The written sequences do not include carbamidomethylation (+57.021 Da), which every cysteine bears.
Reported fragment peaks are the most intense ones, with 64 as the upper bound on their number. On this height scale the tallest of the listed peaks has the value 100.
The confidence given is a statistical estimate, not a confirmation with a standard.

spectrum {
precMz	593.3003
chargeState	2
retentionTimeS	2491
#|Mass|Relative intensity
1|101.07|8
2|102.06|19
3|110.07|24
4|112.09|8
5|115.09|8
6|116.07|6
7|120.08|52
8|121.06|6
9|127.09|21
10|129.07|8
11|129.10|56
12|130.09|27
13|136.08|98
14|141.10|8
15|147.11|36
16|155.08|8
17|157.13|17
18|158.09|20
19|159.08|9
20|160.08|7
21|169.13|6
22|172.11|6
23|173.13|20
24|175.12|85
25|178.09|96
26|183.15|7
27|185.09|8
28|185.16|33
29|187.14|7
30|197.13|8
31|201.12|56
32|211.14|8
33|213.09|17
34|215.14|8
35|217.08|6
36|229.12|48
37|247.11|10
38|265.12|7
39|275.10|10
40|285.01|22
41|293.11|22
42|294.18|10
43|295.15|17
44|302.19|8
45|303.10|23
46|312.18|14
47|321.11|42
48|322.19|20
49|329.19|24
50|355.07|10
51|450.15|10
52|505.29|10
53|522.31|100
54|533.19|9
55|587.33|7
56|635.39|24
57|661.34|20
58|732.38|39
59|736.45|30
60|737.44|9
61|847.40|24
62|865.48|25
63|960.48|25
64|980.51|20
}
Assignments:
y1 175.12
y2 312.18
y4 522.31
y5 635.39
y6 736.45
y7 865.48
y8 980.51
b2 321.11
b3 450.15
y1-NH3 158.09
y2-NH3 295.15
y4-NH3 505.29
b2-H2O 303.10
b4-H2O 533.19
a1 178.09
a2 293.11
internal LP-CO 183.15
internal TL-CO 187.14
internal TL-H2O 197.13
internal LP 211.14
internal TL 215.14
imm E 102.06
imm H 110.07
imm R-NH3 112.09
imm Y 136.08
Leading candidate: (ac)-YDETLPIHR, good, 85%; alternatively none of these, speculative, 15%
Modified residues: acetylation on the N-terminus
Mass error: +2.9 ppm
Cleavages seen: 7 of 8
Source protein: ATP synthase subunit beta, chloroplastic (atpB, A0T0D2)
Species: Phaeodactylum tricornutum
Measured neutral mass: 1184.586 Da

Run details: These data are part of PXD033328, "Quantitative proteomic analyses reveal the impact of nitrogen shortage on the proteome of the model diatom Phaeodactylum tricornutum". Sample: Phaeodactylum tricornutum. Sample details: strain: Pt1 CCMP2561; material: cells; time: 7 days. Digestion was done with trypsin. Instrument = Q Exactive HF; fragmentation = HCD.